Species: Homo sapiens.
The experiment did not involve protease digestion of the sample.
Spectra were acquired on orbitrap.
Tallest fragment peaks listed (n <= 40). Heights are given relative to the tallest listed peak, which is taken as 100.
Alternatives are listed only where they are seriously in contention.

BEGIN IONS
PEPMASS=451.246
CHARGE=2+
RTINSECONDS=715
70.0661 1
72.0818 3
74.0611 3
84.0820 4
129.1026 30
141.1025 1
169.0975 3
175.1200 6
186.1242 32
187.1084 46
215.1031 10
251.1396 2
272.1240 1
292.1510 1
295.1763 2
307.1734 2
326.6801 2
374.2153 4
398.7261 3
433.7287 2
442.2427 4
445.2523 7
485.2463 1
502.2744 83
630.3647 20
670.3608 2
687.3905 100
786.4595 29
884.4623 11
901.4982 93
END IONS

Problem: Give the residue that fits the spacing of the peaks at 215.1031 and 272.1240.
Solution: Gap 57.0209: glycine (G), residue mass 57.0215.

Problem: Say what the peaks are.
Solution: 175.1200 -> y1 +R | 374.2153 -> y3 +AQ | 445.2523 -> y4 +A | 502.2744 -> y5 +G | 630.3647 -> y6 +K | 687.3905 -> y7 +G | 786.4595 -> y8 +V | 215.1031 -> b2 +DV | 272.1240 -> b3 +G | 485.2463 -> y5-NH3 | 307.1734 -> y6-NH3^2 | 670.3608 -> y7-NH3 | 187.1084 -> a2 | 442.2427 -> precursor-H2O^2 | 186.1242 -> internal GK | 72.0818 -> imm. V | 84.0820 -> imm. K-NH3

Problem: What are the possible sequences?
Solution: DVGKGAAQR
Probability correct: 99%
Alternative assignments: nothing close